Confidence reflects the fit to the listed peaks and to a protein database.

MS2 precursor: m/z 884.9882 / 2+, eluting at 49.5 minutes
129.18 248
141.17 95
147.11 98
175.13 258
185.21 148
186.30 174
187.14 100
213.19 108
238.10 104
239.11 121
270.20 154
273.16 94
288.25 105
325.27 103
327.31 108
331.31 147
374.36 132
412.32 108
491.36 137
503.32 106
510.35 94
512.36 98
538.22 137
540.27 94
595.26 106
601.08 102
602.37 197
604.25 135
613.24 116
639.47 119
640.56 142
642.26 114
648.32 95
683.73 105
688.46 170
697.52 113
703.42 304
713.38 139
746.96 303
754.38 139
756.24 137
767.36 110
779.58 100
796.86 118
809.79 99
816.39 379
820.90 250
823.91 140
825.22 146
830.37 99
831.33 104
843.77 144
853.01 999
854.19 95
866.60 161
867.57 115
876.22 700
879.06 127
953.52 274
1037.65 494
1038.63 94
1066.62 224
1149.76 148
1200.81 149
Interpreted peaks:
175.13 → y1 +R
688.46 → y6
1037.65 → y9 +PHD
1200.81 → y10 +Y
601.08 → y10^2+
876.22 → parent-18^2+
1038.63 → y9 13C
Assignment: KIQAQYPHDVITTVR 0.90
Formula: C79H129N23O23
Theoretical neutral mass: 1767.9632 Da
Mass error: -0.7 ppm
Intensity explained: 18%
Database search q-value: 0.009

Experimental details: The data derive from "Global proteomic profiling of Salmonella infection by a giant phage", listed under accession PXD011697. Organism: Salmonella phage SPN3US. Sample conditions: material: cells; medium: M9CA medium with glucose. The protease used was trypsin. Instrument: Orbitrap Fusion Lumos. The fragment scans are low resolution (about ±0.5 m/z).